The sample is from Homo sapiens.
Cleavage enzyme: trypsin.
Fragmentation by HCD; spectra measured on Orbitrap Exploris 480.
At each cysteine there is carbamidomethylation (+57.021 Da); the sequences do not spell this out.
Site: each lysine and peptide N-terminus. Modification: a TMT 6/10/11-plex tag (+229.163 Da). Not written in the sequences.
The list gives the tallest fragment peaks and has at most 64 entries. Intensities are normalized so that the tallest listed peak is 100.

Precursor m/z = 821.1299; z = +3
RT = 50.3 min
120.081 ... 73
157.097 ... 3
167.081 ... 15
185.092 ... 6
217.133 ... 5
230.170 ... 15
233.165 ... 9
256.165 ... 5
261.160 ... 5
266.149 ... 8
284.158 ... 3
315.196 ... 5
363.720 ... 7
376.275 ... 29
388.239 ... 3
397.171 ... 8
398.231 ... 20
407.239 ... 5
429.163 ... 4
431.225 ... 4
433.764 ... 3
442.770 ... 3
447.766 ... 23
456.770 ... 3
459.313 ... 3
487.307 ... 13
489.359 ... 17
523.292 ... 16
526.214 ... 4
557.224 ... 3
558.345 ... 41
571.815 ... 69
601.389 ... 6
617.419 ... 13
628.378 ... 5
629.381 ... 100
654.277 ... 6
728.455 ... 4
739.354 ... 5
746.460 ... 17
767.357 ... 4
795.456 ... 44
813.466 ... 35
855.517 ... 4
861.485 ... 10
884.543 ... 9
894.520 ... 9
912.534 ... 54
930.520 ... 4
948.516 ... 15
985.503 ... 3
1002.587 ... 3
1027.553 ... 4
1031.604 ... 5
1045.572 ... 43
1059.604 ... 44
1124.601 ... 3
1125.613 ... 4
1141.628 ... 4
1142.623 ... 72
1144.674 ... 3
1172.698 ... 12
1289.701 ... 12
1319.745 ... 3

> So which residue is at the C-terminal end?
It is lysine (K).

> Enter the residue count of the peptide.
A total of 19 residues.

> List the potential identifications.
GTVAAPSVFIFPPSDEQLK (0.99)

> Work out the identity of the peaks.
b5 (629.38) | F immonium (120.08) | y8 (1142.62) | y8++ (571.82) | b8 (912.53) | b9 (1059.60) | b7-H2O (795.46) | y7 (1045.57) | b4 (558.35) | b7 (813.47) | y1 (376.28) | y2 (489.36) | y4 (746.46) | y7++ (523.29) | internal PS-H2O (167.08) | tag ion (230.17) | y6 (948.52) | y3 (617.42) | b3 (487.31) | y9 (1289.70) | y5 (861.49) | b8-H2O (894.52) | internal FI-CO (233.17) | a8 (884.54) | internal PSV-H2O (266.15) | internal PPSD (397.17) | internal PPSDEQ (654.28) | internal PS (185.09) | a5 (601.39) | a9 (1031.60) | internal FI (261.16) | y7-H2O (1027.55) | internal PPSDE (526.21) | y4-H2O (728.46) | internal PSDE (429.16) | internal PSVF (431.23) | internal PSV (284.16) | internal PSDEQ (557.22) | internal PS-CO (157.10) | b11 (1319.75) | b2 (388.24) | a3 (459.31)

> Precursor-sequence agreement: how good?
The expected m/z is 821.1296, making the error +0.4 ppm.

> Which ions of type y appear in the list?
y1, y2, y3, y4, y5, y6, y7, y8 and y9.

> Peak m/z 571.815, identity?
At m/z 571.815 the ion is y8++, which denotes the last 8 residues (PPSDEQLK), charge 2+.

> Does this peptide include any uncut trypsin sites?
No missed cleavages.